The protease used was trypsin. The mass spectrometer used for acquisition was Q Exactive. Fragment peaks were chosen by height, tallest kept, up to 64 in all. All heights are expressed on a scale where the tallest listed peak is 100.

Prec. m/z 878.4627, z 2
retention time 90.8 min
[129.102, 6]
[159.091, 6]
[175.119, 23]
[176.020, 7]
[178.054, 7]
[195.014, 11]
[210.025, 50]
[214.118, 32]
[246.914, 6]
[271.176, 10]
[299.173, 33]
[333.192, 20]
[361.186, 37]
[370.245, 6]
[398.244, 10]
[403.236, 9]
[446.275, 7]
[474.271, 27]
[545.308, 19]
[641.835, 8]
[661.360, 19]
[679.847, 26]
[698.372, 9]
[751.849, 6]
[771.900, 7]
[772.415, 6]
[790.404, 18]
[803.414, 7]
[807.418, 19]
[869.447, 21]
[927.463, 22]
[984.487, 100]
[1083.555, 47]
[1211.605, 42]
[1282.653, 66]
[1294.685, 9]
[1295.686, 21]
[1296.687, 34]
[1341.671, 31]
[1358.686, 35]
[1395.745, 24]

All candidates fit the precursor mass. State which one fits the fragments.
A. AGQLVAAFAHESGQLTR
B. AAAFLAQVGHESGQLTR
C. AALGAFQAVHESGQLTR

The answer is B, AAAFLAQVGHESGQLTR. Number of matched b and y ions: 4 for A, 17 for B and 5 for C.

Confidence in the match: 99%
Fragment annotation: y_1 +R = 175.119, y_6 = 661.360, y_7 +E = 790.404, y_8 +H = 927.463, y_9 +G = 984.487, y_10 +V = 1083.555, y_11 +Q = 1211.605, y_12 +A = 1282.653, y_12^2 = 641.835, y_13 +L = 1395.745, y_13^2 = 698.372, y_14^2 +F = 771.900, y_15^2 +A = 807.418, b_3 +AAA = 214.118, b_4 +F = 361.186, b_5 +L = 474.271, b_6 +A = 545.308, a_4 = 333.192, a_5 = 446.275, parent-H2O^2 = 869.447, internal-AQV = 299.173, internal-AAFL = 403.236